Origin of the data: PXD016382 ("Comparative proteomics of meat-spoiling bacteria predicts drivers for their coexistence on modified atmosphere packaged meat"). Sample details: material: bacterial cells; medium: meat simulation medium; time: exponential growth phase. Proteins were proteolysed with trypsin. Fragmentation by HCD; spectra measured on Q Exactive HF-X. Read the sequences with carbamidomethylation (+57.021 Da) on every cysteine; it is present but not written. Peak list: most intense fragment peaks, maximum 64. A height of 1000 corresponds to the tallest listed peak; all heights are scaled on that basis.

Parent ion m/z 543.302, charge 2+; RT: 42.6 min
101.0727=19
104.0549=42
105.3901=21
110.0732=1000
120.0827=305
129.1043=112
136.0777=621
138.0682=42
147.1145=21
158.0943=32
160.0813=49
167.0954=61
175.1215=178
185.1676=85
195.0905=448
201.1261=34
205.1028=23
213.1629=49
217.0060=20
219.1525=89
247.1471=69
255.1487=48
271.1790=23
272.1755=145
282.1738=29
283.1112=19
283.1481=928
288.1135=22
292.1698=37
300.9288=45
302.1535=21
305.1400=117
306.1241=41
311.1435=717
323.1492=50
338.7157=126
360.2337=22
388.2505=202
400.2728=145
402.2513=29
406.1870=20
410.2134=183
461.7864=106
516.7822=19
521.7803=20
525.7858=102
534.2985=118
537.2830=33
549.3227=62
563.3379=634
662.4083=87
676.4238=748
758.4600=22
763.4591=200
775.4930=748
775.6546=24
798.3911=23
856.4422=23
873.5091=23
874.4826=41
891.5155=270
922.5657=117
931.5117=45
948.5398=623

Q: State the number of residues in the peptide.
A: Length: 9 residues.

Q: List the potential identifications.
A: HGQTLFNLR (high, 99%)

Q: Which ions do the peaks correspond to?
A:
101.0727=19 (Q immonium)
104.0549=42 (none)
105.3901=21 (none)
110.0732=1000 (H immonium)
120.0827=305 (F immonium)
129.1043=112 (none)
136.0777=621 (none)
138.0682=42 (none)
147.1145=21 (none)
158.0943=32 (y1-NH3+)
160.0813=49 (none)
167.0954=61 (a2+)
175.1215=178 (y1+)
185.1676=85 (none)
195.0905=448 (b2+)
201.1261=34 (none)
205.1028=23 (none)
213.1629=49 (none)
217.0060=20 (none)
219.1525=89 (none)
247.1471=69 (none)
255.1487=48 (none)
271.1790=23 (y2-NH3+)
272.1755=145 (none)
282.1738=29 (none)
283.1112=19 (none)
283.1481=928 (none)
288.1135=22 (none)
292.1698=37 (none)
300.9288=45 (none)
302.1535=21 (none)
305.1400=117 (b3-H2O+)
306.1241=41 (b3-NH3+)
311.1435=717 (none)
323.1492=50 (b3+)
338.7157=126 (none)
360.2337=22 (none)
388.2505=202 (none)
400.2728=145 (none)
402.2513=29 (y3+)
406.1870=20 (b4-H2O+)
410.2134=183 (none)
461.7864=106 (none)
516.7822=19 (none)
521.7803=20 (none)
525.7858=102 (none)
534.2985=118 (prec-H2O++)
537.2830=33 (b5+)
549.3227=62 (y4+)
563.3379=634 (none)
662.4083=87 (y5+)
676.4238=748 (none)
758.4600=22 (none)
763.4591=200 (y6+)
775.4930=748 (none)
775.6546=24 (none)
798.3911=23 (none)
856.4422=23 (none)
873.5091=23 (y7-H2O+)
874.4826=41 (y7-NH3+)
891.5155=270 (y7+)
922.5657=117 (none)
931.5117=45 (y8-NH3+)
948.5398=623 (y8+)
Likely also present: YFVLYKPR (2+, m/z 543.32): y2+ at 272.1755, b2+ at 311.1435, y3+ at 400.2728, b3+ at 410.2134, y4+ at 563.3379, y5+ at 676.4238, y6+ at 775.4930, y7+ at 922.5657